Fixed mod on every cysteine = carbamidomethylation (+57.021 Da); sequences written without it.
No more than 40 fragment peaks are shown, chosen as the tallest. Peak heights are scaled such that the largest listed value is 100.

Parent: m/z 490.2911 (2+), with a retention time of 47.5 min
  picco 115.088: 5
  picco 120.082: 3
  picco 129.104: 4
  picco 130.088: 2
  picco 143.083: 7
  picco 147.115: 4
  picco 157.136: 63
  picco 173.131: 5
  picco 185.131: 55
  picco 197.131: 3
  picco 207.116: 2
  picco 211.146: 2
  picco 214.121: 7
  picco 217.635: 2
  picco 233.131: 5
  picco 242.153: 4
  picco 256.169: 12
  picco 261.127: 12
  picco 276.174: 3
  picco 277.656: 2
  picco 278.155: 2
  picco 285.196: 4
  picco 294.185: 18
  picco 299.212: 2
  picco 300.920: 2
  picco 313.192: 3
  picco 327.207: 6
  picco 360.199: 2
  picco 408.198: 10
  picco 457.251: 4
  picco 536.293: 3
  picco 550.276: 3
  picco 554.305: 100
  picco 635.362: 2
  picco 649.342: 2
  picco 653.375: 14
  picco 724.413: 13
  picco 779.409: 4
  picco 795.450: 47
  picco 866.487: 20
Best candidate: LAAAVPYFK
Match probability: 99%
PTMs: none
Cleavages seen: 8 of 8
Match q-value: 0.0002
Source protein: Peptide ABC transporter substrate-binding protein (RAK27_15790, A0AAW9JWV7)
Taxon: Carnobacterium maltaromaticum
Observed mass: 978.568 Da
Residues the ladder does not order: none
Ions assigned: 115.088 int AA-CO | 120.082 Imm-F | 129.104 y1-H2O | 130.088 y1-NH3 | 143.083 int AA | 147.115 y1 | 157.136 a2 | 185.131 b2 | 197.131 int VP | 214.121 int AAA | 233.131 int PY-CO | 242.153 int AAV | 256.169 b3 | 261.127 int PY | 276.174 y2-H2O | 277.656 y4^2 | 294.185 y2 | 299.212 a4 | 313.192 int AAAV | 327.207 b4 | 360.199 int VPY | 408.198 int PYF | 457.251 y3 | 536.293 y4-H2O | 554.305 y4 | 653.375 y5 | 724.413 y6 | 795.450 y7 | 866.487 y8

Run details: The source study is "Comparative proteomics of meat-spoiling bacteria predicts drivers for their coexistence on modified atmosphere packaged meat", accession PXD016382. The sample: material: bacterial cells; medium: meat simulation medium; time: exponential growth phase. The proteins were cleaved with trypsin. These are HCD spectra acquired on Q Exactive HF-X.